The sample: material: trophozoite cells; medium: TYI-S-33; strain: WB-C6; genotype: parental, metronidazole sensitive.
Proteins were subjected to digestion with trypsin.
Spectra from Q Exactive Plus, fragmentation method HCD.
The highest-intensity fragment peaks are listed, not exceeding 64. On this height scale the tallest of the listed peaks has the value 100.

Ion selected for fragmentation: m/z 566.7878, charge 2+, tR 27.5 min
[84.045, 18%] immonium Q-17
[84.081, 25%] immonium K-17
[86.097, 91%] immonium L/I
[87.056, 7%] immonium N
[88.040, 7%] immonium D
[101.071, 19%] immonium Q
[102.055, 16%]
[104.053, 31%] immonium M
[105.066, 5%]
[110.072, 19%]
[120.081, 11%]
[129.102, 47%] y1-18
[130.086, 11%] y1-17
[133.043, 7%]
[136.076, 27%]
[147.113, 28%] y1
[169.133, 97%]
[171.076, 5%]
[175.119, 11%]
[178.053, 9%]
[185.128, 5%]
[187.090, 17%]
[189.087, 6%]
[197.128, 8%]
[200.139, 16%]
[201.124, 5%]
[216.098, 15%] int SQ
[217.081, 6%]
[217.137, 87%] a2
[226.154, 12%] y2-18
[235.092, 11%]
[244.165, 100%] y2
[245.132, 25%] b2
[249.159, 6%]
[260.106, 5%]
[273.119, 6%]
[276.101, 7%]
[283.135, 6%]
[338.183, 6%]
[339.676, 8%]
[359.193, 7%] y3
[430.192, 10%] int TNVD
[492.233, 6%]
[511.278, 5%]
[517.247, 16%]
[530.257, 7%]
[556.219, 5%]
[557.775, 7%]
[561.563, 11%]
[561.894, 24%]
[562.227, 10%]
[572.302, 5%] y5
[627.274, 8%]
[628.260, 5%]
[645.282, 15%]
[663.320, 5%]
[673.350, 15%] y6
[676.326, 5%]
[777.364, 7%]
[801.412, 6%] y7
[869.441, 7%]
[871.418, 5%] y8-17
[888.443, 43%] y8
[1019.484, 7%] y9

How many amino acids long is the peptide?
It has 10 residues.

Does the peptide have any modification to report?
No, none.

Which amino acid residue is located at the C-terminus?
Lysine, written K.

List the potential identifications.
LMSQTNVDPK (prob. 99%)

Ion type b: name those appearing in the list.
b2.

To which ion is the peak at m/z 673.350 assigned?
The ion y6 gives the peak at m/z 673.350; it corresponds to the last 6 residues (TNVDPK), charge 1+.

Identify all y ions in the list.
y1, y2, y3, y5, y6, y7, y8 and y9.